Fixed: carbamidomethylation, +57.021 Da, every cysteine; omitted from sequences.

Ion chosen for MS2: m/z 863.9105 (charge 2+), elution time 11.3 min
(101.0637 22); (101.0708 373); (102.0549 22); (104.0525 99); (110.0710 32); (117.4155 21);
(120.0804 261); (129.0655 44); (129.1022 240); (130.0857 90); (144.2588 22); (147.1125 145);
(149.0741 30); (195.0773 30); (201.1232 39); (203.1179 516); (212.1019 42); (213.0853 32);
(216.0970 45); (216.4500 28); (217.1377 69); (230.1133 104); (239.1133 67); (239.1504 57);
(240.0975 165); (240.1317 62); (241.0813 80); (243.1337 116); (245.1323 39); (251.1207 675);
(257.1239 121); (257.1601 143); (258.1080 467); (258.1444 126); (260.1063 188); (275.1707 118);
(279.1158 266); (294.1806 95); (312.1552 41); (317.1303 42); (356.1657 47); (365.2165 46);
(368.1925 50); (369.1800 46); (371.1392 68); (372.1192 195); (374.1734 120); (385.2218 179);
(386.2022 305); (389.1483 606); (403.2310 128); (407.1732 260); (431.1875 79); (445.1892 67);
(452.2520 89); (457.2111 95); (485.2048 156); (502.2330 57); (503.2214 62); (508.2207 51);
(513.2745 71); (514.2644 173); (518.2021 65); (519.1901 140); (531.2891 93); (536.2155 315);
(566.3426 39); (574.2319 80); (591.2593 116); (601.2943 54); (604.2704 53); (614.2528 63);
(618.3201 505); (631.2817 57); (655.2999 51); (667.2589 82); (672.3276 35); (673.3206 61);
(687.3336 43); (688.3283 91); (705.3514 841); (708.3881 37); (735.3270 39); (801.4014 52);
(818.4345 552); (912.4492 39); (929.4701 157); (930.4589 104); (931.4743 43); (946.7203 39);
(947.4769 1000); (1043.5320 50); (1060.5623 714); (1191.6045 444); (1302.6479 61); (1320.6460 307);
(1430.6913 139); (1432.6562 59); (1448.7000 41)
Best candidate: FMQEMIELSSQQQK
Certainty: 99%
Modifications: none
Calculated monoisotopic mass: 1725.8066 Da
Precursor error: -0.1 ppm
Matched intensity: 80%
Bonds covered: 12 of 13
Precursor neutral mass: 1725.806 Da
Order not fixed by the main ion series: F1-M2
Ion assignments: 101.07 -> imm Q, 102.05 -> imm E, 104.05 -> imm M, 120.08 -> imm F, 129.10 -> y1-H2O+, 130.09 -> y1-NH3+, 147.11 -> y1+, 201.12 -> int(LS), 216.10 -> int(SQ), 217.14 -> int(MI-CO), 230.11 -> int(QE-CO), 240.10 -> int(QE-H2O), 243.13 -> int(IE), 245.13 -> int(MI), 251.12 -> a2+, 257.12 -> int(QQ), 257.16 -> y2-H2O+, 258.11 -> int(QE), 258.14 -> y2-NH3+, 260.11 -> int(MQ), 275.17 -> y2+, 279.12 -> b2+, 356.17 -> int(EMI-H2O), 371.14 -> int(MQE-H2O), 374.17 -> int(EMI), 385.22 -> y3-H2O+, 386.20 -> y3-NH3+, 389.15 -> int(MQE), 403.23 -> y3+, 407.17 -> b3+, 431.19 -> int(SSQQ), 502.23 -> int(QEMI), 508.22 -> a4+, 513.27 -> y4-H2O+, 514.26 -> y4-NH3+, 518.20 -> b4-H2O+, 519.19 -> b4-NH3+, 531.29 -> y4+, 536.22 -> b4+, 601.29 -> y5-NH3+, 618.32 -> y5+, 667.26 -> b5+, 688.33 -> y6-NH3+, 705.35 -> y6+, 801.40 -> y7-NH3+, 818.43 -> y7+, 929.47 -> y8-H2O+, 930.46 -> y8-NH3+, 947.48 -> y8+, 1043.53 -> y9-NH3+, 1060.56 -> y9+, 1191.60 -> y10+, 1320.65 -> y11+, 1430.69 -> y12-H2O+, 1448.70 -> y12+

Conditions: The enzyme used for digestion was trypsin. Spectra were acquired on Orbitrap Fusion Lumos.